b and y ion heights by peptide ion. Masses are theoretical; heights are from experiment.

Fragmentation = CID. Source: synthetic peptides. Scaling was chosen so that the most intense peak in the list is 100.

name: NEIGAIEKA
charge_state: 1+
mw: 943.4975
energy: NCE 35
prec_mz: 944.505
m_z: [347.193,357.177,414.198,460.277,485.235,531.314,588.335,598.320,701.419,727.362,830.462,855.457]
I: [3,8,2,7,22,4,18,23,35,28,8,100]
ann: ["y3","b3","b4","y4","b5","y5","y6","b6","y7","b7","y8","b8"]

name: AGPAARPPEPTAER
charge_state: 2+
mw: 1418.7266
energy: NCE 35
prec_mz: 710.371
m_z: [226.119,297.156,304.162,311.177,368.193,375.199,400.201,424.225,448.727,476.246,524.294,526.778,558.793,562.296,573.299,597.815,621.347,646.341,718.399,799.394,847.442,896.447,944.495,1045.542,1052.548,1116.580,1123.585,1245.622,1291.675]
I: [2,2,1,1,7,2,1,1,4,1,36,3,1,15,79,1,1,9,1,4,90,100,1,4,1,4,1,29,1]
ann: ["b3","b4","y2","b7²⁺","b5","y3","y7²⁺","b9²⁺","y8²⁺","y4","b6","y9²⁺","b12²⁺","y10²⁺","y5","y11²⁺","b7","y12²⁺","b8","y7","b9","y8","b10","b11","y9","b12","y10","b13","y12"]

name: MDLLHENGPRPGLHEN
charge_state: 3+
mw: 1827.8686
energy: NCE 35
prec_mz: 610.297
m_z: [200.085,247.075,262.103,285.138,360.159,370.176,399.162,411.714,427.197,460.241,473.243,488.752,504.234,512.246,545.773,569.268,582.285,610.294,610.302,630.811,659.322,666.321,678.824,715.864,735.366,739.344,784.394,791.908,822.422,848.915,849.421,853.387,910.409,919.474,976.496,1007.461,1090.539,1219.581,1430.721]
I: [1,10,6,4,64,3,11,6,9,5,5,23,8,11,27,37,98,1,1,5,5,6,100,31,58,34,94,47,11,19,37,9,2,6,7,1,5,1,1]
ann: ["y3²⁺","b2","y2","y5²⁺","b3","b6²⁺","y3","y7²⁺","b7²⁺","y8²⁺","b4","y9²⁺","b9²⁺","y4","y10²⁺","y5","b10²⁺","y11²⁺","b5","b11²⁺","b12²⁺","y6","y12²⁺","b13²⁺","y13²⁺","b6","b14²⁺","y14²⁺","y7","b15²⁺","y15²⁺","b7","b8","y8","y9","b9","y10","y11","b13"]

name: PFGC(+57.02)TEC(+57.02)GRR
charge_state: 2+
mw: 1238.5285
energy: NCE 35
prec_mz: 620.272
m_z: [175.119,245.128,302.150,331.220,339.161,388.242,389.685,462.181,469.700,498.211,533.216,548.272,563.228,571.745,677.315,692.271,778.362,852.302,938.393,995.415,1065.424,1142.483]
I: [14,32,19,3,2,9,7,20,15,92,21,92,23,59,10,35,12,3,4,15,100,2]
ann: ["y1","b2","b3","y2","y5²⁺","y3","y6²⁺","b4","y7²⁺","y8²⁺","b9²⁺","y4","b5","y9²⁺","y5","b6","y6","b7","y7","y8","b9","y9"]

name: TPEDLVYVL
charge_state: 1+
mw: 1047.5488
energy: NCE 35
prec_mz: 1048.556
m_z: [328.150,394.234,443.177,556.261,606.386,655.330,721.413,818.393,850.456,917.461,947.508]
I: [1,1,4,5,2,25,1,35,1,100,1]
ann: ["b3","y3","b4","b5","y5","b6","y6","b7","y7","b8","y8"]

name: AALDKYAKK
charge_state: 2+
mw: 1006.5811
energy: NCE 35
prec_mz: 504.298
m_z: [143.081,147.113,250.147,255.158,256.166,275.208,319.205,346.245,367.198,371.193,431.245,433.261,468.779,499.287,509.308,637.403,662.351,733.388,752.430,861.483,865.514,936.551]
I: [2,13,2,1,9,14,9,8,5,49,32,100,42,17,12,48,36,48,35,90,20,1]
ann: ["b2","y1","b5²⁺","y4²⁺","b3","y2","y5²⁺","y3","b7²⁺","b4","b8²⁺","y7²⁺","y8²⁺","b5","y4","y5","b6","b7","y6","b8","y7","y8"]

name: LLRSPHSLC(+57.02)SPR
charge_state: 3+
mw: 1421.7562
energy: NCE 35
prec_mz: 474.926
m_z: [175.119,180.106,192.142,227.175,260.121,272.172,284.184,352.714,359.204,360.179,383.277,396.230,428.708,452.772,470.309,519.234,567.361,576.303,598.801,624.830,632.318,655.343,704.420,719.350,791.452,856.409]
I: [58,2,2,18,13,22,8,66,31,40,11,46,3,100,8,72,14,22,85,16,39,21,41,56,5,1]
ann: ["y1","y3²⁺","b3²⁺","b2","y4²⁺","y2","b5²⁺","b6²⁺","y3","y6²⁺","b3","b7²⁺","y7²⁺","b8²⁺","b4","y4","b5","b10²⁺","y10²⁺","b11²⁺","y5","y11²⁺","b6","y6","b7","y7"]